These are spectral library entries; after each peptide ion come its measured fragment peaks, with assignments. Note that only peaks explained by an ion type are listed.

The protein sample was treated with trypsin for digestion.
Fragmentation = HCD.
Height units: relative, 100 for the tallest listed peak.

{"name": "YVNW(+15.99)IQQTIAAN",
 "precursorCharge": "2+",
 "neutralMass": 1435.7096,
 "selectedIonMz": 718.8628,
 "m_z": [133.060, 136.075, 187.070, 204.096, 235.142, 263.137, 275.134, 317.124, 377.179, 579.255, 692.335, 820.391, 1031.489, 1049.501, 1144.571, 1216.594],
 "int": [100, 39, 24, 60, 28, 32, 34, 9, 25, 15, 27, 20, 31, 26, 13, 15],
 "annotation": ["y1", "Imm-Y", "y2-NH3", "y2", "a2", "b2", "y3", "NW(+15.99) internal", "b3", "b4", "b5", "b6", "b8-H2O", "b8", "b9-H2O", "b10-NH3"]}
Match confidence: 90%

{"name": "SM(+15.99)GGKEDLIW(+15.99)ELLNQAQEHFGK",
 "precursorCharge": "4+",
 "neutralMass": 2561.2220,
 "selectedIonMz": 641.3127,
 "m_z": [204.133, 235.073, 314.112, 332.123, 351.201, 417.685, 529.752, 539.263, 575.263, 586.294, 707.356, 721.280, 745.359, 770.363, 776.722, 808.393, 808.893, 816.396, 834.362, 947.446, 1058.496],
 "int": [13, 16, 10, 12, 12, 17, 15, 17, 13, 24, 41, 12, 13, 10, 11, 28, 30, 22, 100, 32, 17],
 "annotation": ["y2", "b2", "W(+15.99)E-H2O internal", "W(+15.99)E internal", "y3", "b8^2", "y9^2", "y13^3", "b10^2", "y10^2", "y12^2", "b7", "y6", "b8-CH4SO", "y20^3", "y13^2", "y13^2+i", "y7", "b8", "b9", "y9"]}
Match confidence: 90%